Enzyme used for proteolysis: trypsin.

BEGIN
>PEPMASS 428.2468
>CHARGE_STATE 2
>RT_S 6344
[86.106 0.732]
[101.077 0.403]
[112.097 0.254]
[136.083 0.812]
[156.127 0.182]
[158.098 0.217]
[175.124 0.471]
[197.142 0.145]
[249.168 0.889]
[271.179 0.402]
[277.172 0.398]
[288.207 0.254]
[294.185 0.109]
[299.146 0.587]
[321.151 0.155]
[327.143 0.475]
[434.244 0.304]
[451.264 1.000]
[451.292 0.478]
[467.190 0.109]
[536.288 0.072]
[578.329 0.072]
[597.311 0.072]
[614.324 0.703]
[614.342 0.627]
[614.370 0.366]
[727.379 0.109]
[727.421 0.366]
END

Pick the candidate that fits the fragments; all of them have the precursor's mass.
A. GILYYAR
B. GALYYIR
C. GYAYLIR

Chosen: B (GALYYIR). For the b and y ions, the match counts are 0 for A, 4 for B and 1 for C.

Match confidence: very strong
Ion assignments: y2-NH3 (271.179); y2 (288.207); y3-NH3 (434.244); y3 (451.264); y4-NH3 (597.311); y4 (614.324); y5 (727.421)